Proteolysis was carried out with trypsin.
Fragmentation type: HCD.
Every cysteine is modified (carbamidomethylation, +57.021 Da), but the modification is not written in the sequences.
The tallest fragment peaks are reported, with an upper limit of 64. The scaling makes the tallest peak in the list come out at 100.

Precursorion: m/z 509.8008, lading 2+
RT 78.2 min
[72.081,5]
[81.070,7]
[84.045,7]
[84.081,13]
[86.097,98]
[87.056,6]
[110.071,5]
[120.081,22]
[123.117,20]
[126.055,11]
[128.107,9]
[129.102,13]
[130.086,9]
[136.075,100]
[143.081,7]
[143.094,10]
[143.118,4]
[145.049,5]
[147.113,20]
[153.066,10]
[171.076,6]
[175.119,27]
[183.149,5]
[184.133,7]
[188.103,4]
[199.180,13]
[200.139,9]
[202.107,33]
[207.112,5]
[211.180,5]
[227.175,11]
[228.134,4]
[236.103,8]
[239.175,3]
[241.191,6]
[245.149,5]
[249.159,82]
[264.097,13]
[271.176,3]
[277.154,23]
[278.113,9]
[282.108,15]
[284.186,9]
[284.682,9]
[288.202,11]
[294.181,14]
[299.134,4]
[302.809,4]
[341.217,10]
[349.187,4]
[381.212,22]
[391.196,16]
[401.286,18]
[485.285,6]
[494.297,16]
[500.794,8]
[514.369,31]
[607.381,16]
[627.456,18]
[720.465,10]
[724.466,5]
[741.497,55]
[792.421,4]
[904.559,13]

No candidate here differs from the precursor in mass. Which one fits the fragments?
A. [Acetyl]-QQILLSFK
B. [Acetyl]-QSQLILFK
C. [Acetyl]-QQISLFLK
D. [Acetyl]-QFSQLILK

Answer: A
Count the b and y ions that match: 8 for A, 3 for B, 5 for C and 2 for D.

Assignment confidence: 90%
Labelled peaks: 147.11 (y1 +K), 294.18 (y2 +F), 381.21 (y3 +S), 494.30 (y4 +L), 607.38 (y5 +L), 720.47 (y6 +I), 171.08 (b1 +[Acetyl]-Q), 299.13 (b2 +Q), 129.10 (y1-H2O), 130.09 (y1-NH3), 277.15 (y2-NH3), 282.11 (b2-NH3), 143.08 (a1), 500.79 (p-H2O++), 84.05 (imm(Q-NH3)), 84.08 (imm(K-NH3)), 86.10 (imm(L/I)), 120.08 (imm(F))